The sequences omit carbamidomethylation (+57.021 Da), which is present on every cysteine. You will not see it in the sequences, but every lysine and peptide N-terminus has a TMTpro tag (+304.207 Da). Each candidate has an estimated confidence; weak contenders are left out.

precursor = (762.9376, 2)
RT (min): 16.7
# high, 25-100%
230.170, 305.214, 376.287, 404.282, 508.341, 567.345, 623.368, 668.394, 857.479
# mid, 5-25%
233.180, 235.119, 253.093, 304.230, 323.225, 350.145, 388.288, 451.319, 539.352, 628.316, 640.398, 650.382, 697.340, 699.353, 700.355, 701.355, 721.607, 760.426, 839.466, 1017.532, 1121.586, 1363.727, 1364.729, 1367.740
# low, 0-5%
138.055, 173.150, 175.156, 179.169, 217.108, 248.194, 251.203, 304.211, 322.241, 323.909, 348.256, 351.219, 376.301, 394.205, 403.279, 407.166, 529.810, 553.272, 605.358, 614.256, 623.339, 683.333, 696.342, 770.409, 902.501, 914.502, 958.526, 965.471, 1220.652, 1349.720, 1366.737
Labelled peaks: [(451.319, "y1"), (508.341, "y2"), (623.368, "y3"), (760.426, "y4"), (857.479, "y5"), (958.526, "y6"), (1121.586, "y7"), (404.282, "b1"), (567.345, "b2"), (668.394, "b3"), (902.501, "b5"), (1017.532, "b6"), (605.358, "y3-H2O"), (839.466, "y5-H2O"), (650.382, "b3-H2O"), (376.287, "a1"), (539.352, "a2"), (640.398, "a3"), (235.119, "int PH"), (253.093, "int HD"), (350.145, "int PHD"), (407.166, "int PHDG"), (305.214, "cleaved tag")]
Shortlist:
- VYTPHDGK, probability 99%
PTMs: only the fixed ones
Formula: C57[13C]14H111N13[15N]4O19
Precursor mass error: +0.9 ppm
Matched intensity: 75%
Bonds covered: 7 of 7
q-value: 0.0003

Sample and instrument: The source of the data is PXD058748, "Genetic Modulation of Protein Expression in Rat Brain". Organism: Rattus norvegicus. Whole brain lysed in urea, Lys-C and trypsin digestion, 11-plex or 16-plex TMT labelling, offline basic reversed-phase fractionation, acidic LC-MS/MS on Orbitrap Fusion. Experimental condition: material: whole brain. The protein sample was treated with trypsin for digestion. Acquisition: HCD on Orbitrap Fusion.